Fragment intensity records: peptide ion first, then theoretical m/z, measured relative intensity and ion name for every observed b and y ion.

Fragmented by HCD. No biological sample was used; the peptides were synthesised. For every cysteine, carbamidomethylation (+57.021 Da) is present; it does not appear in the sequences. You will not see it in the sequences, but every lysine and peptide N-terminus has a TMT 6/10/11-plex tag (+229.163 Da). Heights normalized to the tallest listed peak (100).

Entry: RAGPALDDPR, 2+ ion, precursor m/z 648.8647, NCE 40
175.119/23.0 y1
272.172/100.0 y2
386.271/5.0 b1
513.282/2.0 b8^2+
795.504/1.0 b6
910.531/13.0 b7
1025.558/32.0 b8

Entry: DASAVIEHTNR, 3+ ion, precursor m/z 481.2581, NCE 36
175.119/28.0 y1
264.138/10.0 y4^2+
289.162/4.0 y2
345.197/6.0 b1
385.201/3.0 y6^2+
390.210/20.0 y3
416.234/9.0 b2
503.266/36.0 b3
527.268/36.0 y4
574.303/100.0 b4
656.311/41.0 y5
673.372/62.0 b5
769.395/26.0 y6
786.456/8.0 b6
868.464/4.0 y7
915.498/7.0 b7

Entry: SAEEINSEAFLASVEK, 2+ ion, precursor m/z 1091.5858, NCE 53
317.202/82.0 b1
376.276/23.0 y1
388.239/61.0 b2
505.318/7.0 y2
517.282/100.0 b3
646.325/96.0 b4
759.409/19.0 b5
873.452/15.0 b6
960.484/5.0 b7
1089.526/4.0 b8

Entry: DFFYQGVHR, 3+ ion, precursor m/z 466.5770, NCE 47
156.593/3.0 y2^2+
175.119/33.0 y1
312.178/9.0 y2
345.197/100.0 b1
411.246/3.0 y3
468.268/14.0 y4
492.266/47.0 b2
596.326/4.0 y5
639.334/12.0 b3

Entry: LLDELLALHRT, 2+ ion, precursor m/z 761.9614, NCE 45
276.167/17.0 y2
343.254/76.0 b1
413.226/19.0 y3
456.338/23.0 b2
526.310/7.0 y4
571.365/79.0 b3
597.347/9.0 y5
624.382/2.0 b9^2+
700.408/100.0 b4
710.431/8.0 y6
813.492/75.0 b5
823.515/12.0 y7
926.576/44.0 b6
952.557/22.0 y8
997.613/26.0 b7
1067.584/6.0 y9
1110.697/3.0 b8
1180.668/7.0 y10

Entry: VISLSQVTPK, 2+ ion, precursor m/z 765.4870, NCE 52
329.239/100.0 b1
376.276/32.0 y1
442.323/43.0 b2
473.328/41.0 y2
501.313/29.0 y7^2+
529.355/44.0 b3
574.376/3.0 y3
642.439/9.0 b4
729.471/12.0 b5
857.529/4.0 b6